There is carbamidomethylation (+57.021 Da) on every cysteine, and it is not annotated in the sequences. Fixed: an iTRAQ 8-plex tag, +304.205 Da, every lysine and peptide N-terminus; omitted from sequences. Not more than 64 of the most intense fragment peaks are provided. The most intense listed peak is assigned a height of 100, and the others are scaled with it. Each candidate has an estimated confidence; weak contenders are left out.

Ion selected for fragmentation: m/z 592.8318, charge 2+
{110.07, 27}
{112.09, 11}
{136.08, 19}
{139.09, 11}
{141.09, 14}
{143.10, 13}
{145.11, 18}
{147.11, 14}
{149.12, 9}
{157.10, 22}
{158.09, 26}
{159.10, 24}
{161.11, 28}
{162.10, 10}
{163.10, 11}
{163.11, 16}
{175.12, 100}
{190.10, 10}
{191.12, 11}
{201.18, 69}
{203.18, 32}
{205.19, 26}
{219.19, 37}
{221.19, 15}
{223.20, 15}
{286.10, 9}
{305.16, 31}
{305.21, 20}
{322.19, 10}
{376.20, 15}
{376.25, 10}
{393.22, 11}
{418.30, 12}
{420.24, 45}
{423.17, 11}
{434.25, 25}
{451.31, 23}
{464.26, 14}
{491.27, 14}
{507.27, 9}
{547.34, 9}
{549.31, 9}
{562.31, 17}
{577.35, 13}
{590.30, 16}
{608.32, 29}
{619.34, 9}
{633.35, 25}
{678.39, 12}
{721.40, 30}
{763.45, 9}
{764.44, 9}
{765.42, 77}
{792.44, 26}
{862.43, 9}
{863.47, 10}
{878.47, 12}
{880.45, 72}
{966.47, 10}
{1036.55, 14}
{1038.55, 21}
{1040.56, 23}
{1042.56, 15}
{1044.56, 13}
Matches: {"DSTLAAFR": "99%"}
Mods: only the fixed ones
Molecular formula: C45[13C]7H85N14[15N]O16
Calculated monoisotopic mass: 1183.6504 Da
Share of listed intensity explained: 39%
Backbone bonds with an ion: 7 of 7
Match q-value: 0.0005
Protein match: RNA helicase (PHATRDRAFT_27821, B7G0R3)
Taxon: Phaeodactylum tricornutum
Precursor neutral mass: 1183.649 Da
Residues the ladder does not order: none
Labelled peaks:
{110.07, 27} (none)
{112.09, 11} (Imm-R-NH3)
{136.08, 19} (none)
{139.09, 11} (none)
{141.09, 14} (none)
{143.10, 13} (none)
{145.11, 18} (none)
{147.11, 14} (none)
{149.12, 9} (none)
{157.10, 22} (none)
{158.09, 26} (y1-NH3)
{159.10, 24} (none)
{161.11, 28} (none)
{162.10, 10} (none)
{163.10, 11} (none)
{163.11, 16} (none)
{175.12, 100} (y1)
{190.10, 10} (none)
{191.12, 11} (none)
{201.18, 69} (none)
{203.18, 32} (none)
{205.19, 26} (none)
{219.19, 37} (none)
{221.19, 15} (none)
{223.20, 15} (none)
{286.10, 9} (none)
{305.16, 31} (y2-NH3)
{305.21, 20} (cleaved tag)
{322.19, 10} (y2)
{376.20, 15} (y3-NH3)
{376.25, 10} (none)
{393.22, 11} (y3)
{418.30, 12} (none)
{420.24, 45} (b1)
{423.17, 11} (none)
{434.25, 25} (none)
{451.31, 23} (none)
{464.26, 14} (y4)
{491.27, 14} (none)
{507.27, 9} (b2)
{547.34, 9} (none)
{549.31, 9} (none)
{562.31, 17} (none)
{577.35, 13} (y5)
{590.30, 16} (b3-H2O)
{608.32, 29} (b3)
{619.34, 9} (none)
{633.35, 25} (none)
{678.39, 12} (y6)
{721.40, 30} (b4)
{763.45, 9} (none)
{764.44, 9} (a5)
{765.42, 77} (y7)
{792.44, 26} (b5)
{862.43, 9} (none)
{863.47, 10} (b6)
{878.47, 12} (none)
{880.45, 72} (none)
{966.47, 10} (none)
{1036.55, 14} (none)
{1038.55, 21} (none)
{1040.56, 23} (none)
{1042.56, 15} (none)
{1044.56, 13} (none)

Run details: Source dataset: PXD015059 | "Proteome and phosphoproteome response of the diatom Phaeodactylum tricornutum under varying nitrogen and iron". Sample species: Phaeodactylum tricornutum. The proteins had been digested by trypsin. Measured on LTQ Orbitrap Velos.